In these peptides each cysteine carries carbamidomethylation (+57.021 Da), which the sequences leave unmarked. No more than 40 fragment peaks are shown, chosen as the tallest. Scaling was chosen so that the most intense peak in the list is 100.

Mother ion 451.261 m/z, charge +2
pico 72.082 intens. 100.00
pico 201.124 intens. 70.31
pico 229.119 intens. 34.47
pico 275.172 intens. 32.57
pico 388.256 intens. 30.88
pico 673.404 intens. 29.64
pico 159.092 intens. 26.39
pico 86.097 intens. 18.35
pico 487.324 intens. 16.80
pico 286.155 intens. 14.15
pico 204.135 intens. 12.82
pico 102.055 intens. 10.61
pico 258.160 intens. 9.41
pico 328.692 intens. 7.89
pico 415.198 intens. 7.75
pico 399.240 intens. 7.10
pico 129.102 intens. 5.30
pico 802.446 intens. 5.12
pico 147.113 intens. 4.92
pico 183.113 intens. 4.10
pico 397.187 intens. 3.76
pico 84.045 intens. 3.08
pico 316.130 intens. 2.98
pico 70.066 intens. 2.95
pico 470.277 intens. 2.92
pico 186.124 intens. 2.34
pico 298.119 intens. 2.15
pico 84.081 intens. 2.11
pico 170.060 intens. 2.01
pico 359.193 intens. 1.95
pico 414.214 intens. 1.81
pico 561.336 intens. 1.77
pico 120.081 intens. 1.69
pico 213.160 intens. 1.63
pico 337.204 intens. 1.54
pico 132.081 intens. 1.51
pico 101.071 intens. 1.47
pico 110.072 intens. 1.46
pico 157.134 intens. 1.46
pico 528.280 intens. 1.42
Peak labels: 72.08 = V immonium, 201.12 = a2, 229.12 = b2, 275.17 = y3, 388.26 = y4, 673.40 = y6, 159.09 = W immonium, 86.10 = L/I immonium, 487.32 = y5, 286.16 = internal-WV, 204.14 = y2, 102.06 = E immonium, 258.16 = internal-WV-28, 328.69 = y6-17^2+, 415.20 = b3, 399.24 = internal-WVI, 129.10 = y1-18, 802.45 = y7, 147.11 = y1, 397.19 = b3-18, 84.05 = E-18 immonium, 316.13 = internal-EW, 470.28 = internal-WVIA, 186.12 = y2-18, 298.12 = internal-EW-18, 84.08 = K-17 immonium, 213.16 = internal-VI, 337.20 = y6^2+, 528.28 = internal-EWVI
Putative peptide: VEWVIAGK (prob. 99%)
PTMs: none
Formula: C43H68N10O11
Theoretical neutral mass: 900.5069 Da
Backbone bonds with an ion: 7 of 7
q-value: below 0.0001
From protein: NAD-reducing hydrogenase HoxS subunit alpha (hoxF, P22317)
Order taken from the database: none

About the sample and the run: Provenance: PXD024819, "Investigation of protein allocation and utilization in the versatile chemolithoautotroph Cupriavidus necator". Taxon: Cupriavidus necator H16. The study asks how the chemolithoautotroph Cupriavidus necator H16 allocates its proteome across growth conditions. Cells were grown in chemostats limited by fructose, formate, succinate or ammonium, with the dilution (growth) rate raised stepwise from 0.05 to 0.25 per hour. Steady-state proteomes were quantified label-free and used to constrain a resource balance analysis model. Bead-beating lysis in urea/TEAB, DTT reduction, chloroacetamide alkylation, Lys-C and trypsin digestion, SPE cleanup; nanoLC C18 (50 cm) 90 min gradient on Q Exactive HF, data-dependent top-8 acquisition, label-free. Sample details: strain: H16 (DSM 428); genome: GCA_000009285.2; material: whole cells; setting: chemostat steady state; medium: minimal medium, ammonium limitation (fructose carbon source); dilution rate: 0.20 per hour. Proteins were subjected to digestion with trypsin. Spectra were recorded on Q Exactive HF using HCD fragmentation.